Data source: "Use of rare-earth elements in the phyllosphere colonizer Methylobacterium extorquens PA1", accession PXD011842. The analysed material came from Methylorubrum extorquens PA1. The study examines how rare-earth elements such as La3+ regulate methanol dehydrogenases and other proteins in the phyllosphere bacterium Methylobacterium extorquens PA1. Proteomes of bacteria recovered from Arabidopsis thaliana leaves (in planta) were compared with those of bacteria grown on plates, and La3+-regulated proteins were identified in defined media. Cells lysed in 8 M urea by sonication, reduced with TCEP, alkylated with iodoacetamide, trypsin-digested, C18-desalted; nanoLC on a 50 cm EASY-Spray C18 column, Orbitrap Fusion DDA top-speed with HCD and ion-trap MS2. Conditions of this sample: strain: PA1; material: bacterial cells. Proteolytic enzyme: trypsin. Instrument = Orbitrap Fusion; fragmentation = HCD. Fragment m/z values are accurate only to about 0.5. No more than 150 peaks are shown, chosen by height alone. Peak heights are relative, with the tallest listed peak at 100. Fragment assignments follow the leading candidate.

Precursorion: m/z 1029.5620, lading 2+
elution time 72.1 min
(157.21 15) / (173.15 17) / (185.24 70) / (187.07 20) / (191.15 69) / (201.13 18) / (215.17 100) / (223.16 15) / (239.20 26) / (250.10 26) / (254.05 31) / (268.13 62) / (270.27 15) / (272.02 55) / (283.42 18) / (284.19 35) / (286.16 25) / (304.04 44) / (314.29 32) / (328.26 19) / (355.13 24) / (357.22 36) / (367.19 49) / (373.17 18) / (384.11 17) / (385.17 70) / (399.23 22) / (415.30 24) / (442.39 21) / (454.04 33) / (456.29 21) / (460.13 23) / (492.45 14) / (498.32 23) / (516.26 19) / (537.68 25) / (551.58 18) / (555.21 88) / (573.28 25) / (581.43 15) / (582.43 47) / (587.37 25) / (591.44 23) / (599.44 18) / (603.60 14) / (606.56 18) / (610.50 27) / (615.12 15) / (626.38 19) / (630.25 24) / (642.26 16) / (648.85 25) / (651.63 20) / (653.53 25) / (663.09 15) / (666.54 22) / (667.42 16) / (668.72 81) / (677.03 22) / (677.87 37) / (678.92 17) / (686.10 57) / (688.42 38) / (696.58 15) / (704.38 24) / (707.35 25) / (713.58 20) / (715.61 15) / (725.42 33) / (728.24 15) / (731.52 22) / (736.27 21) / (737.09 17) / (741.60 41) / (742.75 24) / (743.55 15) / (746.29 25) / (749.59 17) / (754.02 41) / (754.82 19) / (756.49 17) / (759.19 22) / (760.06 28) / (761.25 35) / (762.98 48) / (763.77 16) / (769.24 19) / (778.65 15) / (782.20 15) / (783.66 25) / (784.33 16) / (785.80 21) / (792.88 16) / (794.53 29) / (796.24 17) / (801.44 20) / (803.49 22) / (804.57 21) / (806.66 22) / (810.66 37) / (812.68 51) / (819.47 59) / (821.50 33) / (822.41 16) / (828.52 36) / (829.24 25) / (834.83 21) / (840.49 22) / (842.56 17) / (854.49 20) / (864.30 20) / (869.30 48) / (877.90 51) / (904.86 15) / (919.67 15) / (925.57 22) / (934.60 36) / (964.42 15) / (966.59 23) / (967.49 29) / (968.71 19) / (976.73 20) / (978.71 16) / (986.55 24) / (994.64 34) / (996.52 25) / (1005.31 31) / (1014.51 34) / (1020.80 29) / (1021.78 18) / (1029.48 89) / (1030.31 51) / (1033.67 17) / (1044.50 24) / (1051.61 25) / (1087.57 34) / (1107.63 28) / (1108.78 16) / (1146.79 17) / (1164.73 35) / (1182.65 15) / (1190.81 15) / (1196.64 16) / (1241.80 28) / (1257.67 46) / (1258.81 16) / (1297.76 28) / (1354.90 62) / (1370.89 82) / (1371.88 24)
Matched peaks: y2 +TA (191.15) | y3 +L (304.04) | y6 +STV (591.44) | y7 +P (688.42) | y10 +KVE (1044.50) | y13 +PGV (1297.76) | y14 +G (1354.90) | y14(2+) (677.87) | b2 +IA (185.24) | b3 +V (284.19) | b4 +T (385.17) | b6 +ST (573.28) | b7 +M (704.38) | b8 +G (761.25) | b11 +PGV (1014.51) | b13 +KV (1241.80) | b14 +E (1370.89) | b4-H2O (367.19) | b9-H2O (840.49) | b11-H2O (996.52) | a2 (157.21) | prec-H2O(2+) (1020.80) | b14 isotope (1371.88)
Peptide call: IAVTSTMGPGVKVEPSTVLTA (99%)
Elemental formula: C90H156N22O30S
Calculated monoisotopic mass: 2057.1078 Da
Error: +0.8 ppm
Intensity explained: 21%
Protein: Large ribosomal subunit protein uL1 (rplA, A9W8M1)
Protein positions: 212-232
Protein's organism: Methylorubrum extorquens
Neutral mass: 2057.109 Da
Residues whose order the peaks leave open: I1-A2, S5-T6, P9-V11, K12-V13, S16-V18, T20-A21